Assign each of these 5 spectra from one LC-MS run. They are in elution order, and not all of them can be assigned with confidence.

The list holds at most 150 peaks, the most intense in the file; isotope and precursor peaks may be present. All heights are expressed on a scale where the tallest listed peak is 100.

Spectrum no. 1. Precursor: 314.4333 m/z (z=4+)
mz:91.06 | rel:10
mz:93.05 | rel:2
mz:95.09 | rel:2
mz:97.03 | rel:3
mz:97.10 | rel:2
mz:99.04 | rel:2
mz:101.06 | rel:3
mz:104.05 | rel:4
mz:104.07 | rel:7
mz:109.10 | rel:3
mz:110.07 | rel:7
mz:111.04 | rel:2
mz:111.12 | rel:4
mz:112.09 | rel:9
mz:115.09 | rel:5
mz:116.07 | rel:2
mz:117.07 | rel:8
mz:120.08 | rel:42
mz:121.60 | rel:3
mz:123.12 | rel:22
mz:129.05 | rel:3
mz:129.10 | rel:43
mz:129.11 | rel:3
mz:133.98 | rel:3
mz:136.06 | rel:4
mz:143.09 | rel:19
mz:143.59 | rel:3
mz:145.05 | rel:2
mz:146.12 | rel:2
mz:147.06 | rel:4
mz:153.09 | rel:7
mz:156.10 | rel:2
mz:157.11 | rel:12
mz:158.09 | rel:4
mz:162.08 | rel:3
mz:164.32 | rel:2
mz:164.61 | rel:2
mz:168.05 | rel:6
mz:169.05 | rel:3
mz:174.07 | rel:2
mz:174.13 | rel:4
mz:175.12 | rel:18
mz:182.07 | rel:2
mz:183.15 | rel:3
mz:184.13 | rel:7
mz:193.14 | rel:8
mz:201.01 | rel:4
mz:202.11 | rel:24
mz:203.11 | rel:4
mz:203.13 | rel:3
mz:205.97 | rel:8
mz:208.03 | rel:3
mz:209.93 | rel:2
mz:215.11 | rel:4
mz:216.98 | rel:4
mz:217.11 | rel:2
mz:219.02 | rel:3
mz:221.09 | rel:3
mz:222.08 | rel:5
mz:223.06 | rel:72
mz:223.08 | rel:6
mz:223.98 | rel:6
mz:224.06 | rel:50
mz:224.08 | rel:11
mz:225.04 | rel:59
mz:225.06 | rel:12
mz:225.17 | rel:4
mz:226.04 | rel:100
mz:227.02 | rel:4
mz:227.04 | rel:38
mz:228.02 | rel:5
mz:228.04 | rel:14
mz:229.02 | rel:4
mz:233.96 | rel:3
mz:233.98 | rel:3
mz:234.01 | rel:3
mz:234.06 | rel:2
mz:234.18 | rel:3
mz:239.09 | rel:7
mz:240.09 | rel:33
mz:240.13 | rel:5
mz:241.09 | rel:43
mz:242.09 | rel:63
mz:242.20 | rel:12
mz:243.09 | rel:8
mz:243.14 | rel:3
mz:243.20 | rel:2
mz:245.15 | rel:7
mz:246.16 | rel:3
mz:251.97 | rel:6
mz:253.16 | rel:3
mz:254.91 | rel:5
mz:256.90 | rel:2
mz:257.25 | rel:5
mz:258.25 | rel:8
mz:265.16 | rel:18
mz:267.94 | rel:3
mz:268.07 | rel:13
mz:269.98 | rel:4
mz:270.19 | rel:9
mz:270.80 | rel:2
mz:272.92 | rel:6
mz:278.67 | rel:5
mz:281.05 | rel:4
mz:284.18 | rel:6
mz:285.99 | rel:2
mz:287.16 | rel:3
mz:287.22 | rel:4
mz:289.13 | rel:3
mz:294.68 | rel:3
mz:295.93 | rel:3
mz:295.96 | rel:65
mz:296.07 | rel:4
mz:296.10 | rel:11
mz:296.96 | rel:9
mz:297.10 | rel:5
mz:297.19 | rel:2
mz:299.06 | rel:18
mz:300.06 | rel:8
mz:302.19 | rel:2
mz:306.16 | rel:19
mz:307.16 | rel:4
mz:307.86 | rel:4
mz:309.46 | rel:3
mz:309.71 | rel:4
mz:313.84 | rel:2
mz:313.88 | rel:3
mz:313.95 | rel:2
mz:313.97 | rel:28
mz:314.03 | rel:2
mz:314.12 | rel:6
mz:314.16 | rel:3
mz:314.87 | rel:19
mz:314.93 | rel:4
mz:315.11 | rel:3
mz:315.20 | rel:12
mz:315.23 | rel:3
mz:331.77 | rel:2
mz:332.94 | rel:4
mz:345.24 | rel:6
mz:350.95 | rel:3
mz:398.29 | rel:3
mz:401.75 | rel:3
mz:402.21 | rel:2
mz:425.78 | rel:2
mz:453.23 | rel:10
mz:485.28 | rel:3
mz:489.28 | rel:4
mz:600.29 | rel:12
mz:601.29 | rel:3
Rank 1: RLKEKFFMR (90%)
Peak annotations:
120.08 → immonium F
306.16 → y2
175.12 → y1
600.29 → y4
157.11 → y1-18
242.20 → a2
453.23 → y3
112.09 → immonium R-17
270.19 → b2
104.05 → immonium M
215.11 → y6^4
307.16 → y2 13C
158.09 → y1-17
601.29 → y4 13C
289.13 → y2-17
401.75 → b6^2
398.29 → b3
129.11 → a1
243.20 → a2 13C

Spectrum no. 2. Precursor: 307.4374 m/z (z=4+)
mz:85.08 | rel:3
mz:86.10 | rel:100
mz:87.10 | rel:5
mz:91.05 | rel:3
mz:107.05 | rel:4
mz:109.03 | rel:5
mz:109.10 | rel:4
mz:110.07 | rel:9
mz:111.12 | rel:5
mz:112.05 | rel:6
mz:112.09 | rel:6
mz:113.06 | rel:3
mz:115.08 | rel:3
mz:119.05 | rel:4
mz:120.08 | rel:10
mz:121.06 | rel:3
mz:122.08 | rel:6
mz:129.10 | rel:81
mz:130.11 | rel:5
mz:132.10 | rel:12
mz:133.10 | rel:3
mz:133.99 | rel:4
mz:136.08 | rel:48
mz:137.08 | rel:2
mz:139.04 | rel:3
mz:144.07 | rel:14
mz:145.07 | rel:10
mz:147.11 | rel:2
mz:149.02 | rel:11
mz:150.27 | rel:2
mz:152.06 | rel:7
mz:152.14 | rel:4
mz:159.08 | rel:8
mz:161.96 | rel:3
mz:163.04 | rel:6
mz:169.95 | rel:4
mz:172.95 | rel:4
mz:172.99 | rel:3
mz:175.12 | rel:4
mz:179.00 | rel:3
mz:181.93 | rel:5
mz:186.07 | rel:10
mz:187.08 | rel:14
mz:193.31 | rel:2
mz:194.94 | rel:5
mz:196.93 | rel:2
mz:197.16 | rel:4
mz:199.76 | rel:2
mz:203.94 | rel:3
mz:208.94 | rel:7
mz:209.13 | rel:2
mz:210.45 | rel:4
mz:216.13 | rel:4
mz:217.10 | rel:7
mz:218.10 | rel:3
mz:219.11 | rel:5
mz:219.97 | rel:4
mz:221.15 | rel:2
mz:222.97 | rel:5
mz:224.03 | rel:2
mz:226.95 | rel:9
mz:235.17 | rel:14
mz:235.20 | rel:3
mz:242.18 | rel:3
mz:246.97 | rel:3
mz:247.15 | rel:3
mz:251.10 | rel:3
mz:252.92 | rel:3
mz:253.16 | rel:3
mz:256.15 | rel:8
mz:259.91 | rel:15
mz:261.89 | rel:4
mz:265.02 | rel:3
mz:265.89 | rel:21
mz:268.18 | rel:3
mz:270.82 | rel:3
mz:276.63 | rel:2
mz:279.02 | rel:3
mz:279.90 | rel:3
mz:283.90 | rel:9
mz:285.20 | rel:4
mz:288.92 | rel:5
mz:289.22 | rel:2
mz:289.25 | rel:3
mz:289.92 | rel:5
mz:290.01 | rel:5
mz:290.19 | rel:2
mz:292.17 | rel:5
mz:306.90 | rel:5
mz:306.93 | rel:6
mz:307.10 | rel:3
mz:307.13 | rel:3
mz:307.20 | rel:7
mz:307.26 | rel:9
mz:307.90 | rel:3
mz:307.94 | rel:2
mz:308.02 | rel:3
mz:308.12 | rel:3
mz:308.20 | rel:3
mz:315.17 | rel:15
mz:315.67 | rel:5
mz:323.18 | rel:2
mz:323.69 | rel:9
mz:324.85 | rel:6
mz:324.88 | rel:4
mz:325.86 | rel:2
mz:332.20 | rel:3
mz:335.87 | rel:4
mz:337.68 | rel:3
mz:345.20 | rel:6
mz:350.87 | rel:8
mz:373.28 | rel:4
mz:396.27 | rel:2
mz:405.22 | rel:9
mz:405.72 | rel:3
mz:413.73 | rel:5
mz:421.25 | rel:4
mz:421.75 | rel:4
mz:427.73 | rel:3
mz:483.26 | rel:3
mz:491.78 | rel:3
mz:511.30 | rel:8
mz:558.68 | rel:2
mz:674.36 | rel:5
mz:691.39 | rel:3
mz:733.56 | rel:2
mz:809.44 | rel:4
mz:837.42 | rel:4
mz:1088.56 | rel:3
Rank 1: KRKDYYKIL (98%)
Peak annotations:
86.10 → immonium L/I
136.08 → immonium Y
132.10 → y1
511.30 → b4-17
256.15 → b4-17^2
112.09 → immonium R-17
87.10 → immonium L/I 13C
674.36 → b5-17
373.28 → y3
285.20 → b2
837.42 → b6-17
337.68 → b5-17^2
427.73 → b6^2
491.78 → b7^2
691.39 → b5
268.18 → b2-17
483.26 → b7-17^2
137.08 → immonium Y 13C

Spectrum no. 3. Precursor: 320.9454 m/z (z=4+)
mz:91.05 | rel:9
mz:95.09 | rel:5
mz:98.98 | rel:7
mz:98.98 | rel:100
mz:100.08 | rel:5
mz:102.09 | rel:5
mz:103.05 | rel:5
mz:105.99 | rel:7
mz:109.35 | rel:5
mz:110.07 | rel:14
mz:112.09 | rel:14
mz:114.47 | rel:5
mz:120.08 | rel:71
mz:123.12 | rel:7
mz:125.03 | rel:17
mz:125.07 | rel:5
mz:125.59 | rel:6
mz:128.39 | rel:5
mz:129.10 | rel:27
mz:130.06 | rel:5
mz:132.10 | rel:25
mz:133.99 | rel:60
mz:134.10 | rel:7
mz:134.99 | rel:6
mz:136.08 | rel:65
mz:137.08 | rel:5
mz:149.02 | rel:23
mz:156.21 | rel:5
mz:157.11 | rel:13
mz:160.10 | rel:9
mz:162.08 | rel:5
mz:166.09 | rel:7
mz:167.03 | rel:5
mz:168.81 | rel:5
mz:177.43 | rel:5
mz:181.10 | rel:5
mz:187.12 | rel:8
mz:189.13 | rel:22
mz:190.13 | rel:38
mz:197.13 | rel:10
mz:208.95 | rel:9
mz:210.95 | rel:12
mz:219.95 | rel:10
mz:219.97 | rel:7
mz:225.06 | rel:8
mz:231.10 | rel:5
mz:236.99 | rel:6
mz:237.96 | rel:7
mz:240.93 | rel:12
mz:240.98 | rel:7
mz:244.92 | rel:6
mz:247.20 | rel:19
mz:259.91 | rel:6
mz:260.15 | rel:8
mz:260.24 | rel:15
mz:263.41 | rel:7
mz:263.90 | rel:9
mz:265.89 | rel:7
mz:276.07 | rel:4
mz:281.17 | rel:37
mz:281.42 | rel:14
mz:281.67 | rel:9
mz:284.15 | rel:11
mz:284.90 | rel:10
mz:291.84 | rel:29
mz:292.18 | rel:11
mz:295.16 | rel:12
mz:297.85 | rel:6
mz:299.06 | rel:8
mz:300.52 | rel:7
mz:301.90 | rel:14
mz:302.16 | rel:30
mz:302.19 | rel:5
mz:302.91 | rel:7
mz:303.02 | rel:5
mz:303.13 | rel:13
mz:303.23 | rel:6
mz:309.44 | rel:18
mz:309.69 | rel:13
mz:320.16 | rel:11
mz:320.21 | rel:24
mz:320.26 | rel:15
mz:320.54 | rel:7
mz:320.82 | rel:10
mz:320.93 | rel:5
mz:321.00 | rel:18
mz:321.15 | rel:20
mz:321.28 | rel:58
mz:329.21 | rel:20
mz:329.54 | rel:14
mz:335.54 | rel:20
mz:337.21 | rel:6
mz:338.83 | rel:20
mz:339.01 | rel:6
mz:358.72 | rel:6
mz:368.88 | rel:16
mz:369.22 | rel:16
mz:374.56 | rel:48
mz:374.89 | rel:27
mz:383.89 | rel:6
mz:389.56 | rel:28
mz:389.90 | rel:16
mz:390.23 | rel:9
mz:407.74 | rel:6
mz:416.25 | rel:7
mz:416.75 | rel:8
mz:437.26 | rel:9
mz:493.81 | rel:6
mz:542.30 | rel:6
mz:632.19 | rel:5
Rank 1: RRFEKRIYI (75%); alternatively something else (25%)
Peak annotations:
120.08 → immonium F
136.08 → immonium Y
291.84 → b6^3
132.10 → y1
112.09 → immonium R-17
157.11 → b2^2
295.16 → y2
292.18 → b6^3 13C
437.26 → b6^2
383.89 → b8^3
493.81 → b7^2
137.08 → immonium Y 13C

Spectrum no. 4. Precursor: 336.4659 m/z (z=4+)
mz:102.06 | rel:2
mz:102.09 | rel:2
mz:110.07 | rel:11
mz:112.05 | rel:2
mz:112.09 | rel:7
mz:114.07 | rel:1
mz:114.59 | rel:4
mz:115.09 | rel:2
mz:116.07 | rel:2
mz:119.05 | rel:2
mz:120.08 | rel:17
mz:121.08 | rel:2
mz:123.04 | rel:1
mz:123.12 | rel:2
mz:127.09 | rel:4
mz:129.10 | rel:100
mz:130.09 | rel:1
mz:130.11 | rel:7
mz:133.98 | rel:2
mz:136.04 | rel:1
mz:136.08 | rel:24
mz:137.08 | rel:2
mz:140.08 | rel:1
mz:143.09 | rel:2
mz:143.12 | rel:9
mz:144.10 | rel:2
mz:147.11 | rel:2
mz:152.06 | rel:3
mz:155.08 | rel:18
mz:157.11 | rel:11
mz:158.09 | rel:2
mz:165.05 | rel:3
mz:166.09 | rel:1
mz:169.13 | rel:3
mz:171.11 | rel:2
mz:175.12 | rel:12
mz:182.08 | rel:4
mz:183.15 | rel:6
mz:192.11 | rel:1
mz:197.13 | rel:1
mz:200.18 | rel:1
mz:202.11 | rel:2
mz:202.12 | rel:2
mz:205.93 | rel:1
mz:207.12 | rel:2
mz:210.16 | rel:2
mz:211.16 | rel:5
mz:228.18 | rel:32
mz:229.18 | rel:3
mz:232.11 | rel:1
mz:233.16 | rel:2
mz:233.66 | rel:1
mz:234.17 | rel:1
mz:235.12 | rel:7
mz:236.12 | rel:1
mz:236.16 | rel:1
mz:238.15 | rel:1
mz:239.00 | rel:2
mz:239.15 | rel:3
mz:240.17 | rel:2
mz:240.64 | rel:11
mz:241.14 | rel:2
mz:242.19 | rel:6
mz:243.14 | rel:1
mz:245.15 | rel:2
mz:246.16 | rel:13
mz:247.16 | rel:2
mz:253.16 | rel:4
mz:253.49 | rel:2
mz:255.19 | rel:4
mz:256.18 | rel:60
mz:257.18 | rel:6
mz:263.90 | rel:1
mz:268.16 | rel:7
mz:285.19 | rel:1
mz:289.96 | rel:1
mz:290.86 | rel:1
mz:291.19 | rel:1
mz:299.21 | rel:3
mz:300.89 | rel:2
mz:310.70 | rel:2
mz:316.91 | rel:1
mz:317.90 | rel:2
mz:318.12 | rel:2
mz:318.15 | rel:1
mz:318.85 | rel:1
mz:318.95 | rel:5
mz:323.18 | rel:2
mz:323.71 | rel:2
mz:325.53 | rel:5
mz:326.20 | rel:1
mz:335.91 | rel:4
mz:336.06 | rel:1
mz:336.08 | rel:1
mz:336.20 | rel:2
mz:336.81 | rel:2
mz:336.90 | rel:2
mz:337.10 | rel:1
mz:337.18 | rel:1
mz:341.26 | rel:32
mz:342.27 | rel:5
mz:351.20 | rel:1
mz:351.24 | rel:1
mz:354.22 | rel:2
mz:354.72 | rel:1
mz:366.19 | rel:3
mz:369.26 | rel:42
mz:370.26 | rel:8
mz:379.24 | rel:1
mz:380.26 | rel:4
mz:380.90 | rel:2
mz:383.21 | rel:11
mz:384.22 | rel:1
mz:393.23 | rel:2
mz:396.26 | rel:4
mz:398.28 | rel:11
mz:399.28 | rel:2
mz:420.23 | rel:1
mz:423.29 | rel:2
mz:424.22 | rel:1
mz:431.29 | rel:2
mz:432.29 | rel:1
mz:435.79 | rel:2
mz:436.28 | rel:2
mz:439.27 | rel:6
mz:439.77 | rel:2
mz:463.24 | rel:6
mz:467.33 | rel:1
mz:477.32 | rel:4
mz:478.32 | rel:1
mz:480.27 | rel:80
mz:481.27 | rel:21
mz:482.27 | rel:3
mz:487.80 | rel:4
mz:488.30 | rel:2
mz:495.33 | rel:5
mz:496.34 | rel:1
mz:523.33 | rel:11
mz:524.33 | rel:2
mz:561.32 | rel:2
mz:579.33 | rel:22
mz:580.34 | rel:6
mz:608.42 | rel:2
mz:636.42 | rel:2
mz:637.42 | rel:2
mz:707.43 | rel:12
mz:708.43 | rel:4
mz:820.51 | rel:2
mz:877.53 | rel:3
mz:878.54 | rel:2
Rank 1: RVLPGLKVPHAR (99%)
Peak annotations:
480.27 → y4
256.18 → b2
369.26 → b3
341.26 → a3
228.18 → a2
579.33 → y5
481.27 → y4 13C
155.08 → internal-PG
120.08 → b2-17^2
246.16 → y2
175.12 → y1
707.43 → y6
398.28 → internal-GLKV
240.64 → y4^2
110.07 → immonium H
157.11 → y1-18
523.33 → b5
383.21 → y3
143.12 → internal-GL-28
370.26 → b3 13C
235.12 → internal-PH
112.09 → immonium R-17
268.16 → internal-LPG
580.34 → y5 13C
257.18 → b2 13C
463.24 → y4-17
439.27 → y8^2
242.19 → internal-LK
325.53 → y9^3
342.27 → a3 13C
396.26 → internal-PGLK
487.80 → y9^2
127.09 → internal-PG-28
877.53 → y8
366.19 → y3-17
239.15 → b2-17
169.13 → internal-VP-28
229.18 → a2 13C
482.27 → y4 13C2
299.21 → internal-GLK
636.42 → b6
608.42 → a6
423.29 → b8-18^2
439.77 → y8^2 13C
207.12 → internal-PH-28
158.09 → y1-17
171.11 → internal-GL
524.33 → b5 13C
247.16 → y2 13C
488.30 → y9^2 13C
399.28 → internal-GLKV 13C
820.51 → y7
637.42 → b6 13C
241.14 → y4^2 13C
354.22 → y6^2
878.54 → y8 13C
192.11 → y3^2
354.72 → y6^2 13C
384.22 → y3 13C
233.66 → b4^2
236.12 → internal-PH 13C
197.13 → internal-VP

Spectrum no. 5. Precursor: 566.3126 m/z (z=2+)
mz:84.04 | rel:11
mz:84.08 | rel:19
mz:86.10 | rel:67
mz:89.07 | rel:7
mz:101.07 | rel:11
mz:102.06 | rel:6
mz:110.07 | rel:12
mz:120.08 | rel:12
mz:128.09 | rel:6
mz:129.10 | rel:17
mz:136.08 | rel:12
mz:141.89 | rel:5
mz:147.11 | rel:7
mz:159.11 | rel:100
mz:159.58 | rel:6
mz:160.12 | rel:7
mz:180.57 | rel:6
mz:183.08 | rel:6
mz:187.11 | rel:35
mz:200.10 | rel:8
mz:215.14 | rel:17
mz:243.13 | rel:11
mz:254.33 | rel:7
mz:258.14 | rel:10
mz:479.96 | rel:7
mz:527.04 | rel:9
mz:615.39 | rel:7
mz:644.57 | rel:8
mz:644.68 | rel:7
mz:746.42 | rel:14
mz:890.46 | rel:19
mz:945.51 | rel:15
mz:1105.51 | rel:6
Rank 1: SVAQMNLLQK (99%)
Peak annotations:
159.11 → a2
86.10 → immonium L/I
187.11 → b2
84.08 → immonium K-17
129.10 → y1-18
945.51 → y8
746.42 → y6
101.07 → immonium Q
84.04 → immonium Q-17
258.14 → b3
200.10 → internal-AQ
147.11 → y1
160.12 → a2 13C

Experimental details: The sample analysed here came from Homo sapiens. Immunopeptidomes of renal cell carcinoma tumours from 13 patients were profiled to find tumour-specific HLA class I ligands and neoantigens. Patient exome sequencing gave personalised protein databases. Peptides were identified by database search and de novo sequencing, and each tumour's peptides were fractionated and run as a fraction series. Experimental condition: material: kidney tumour tissue; clinical group: renal cell carcinoma; extract: HLA class I immunopeptides (W6/32 immunoprecipitation); fraction: 2. The samples were not digested with a protease. MS used: Q Exactive HF.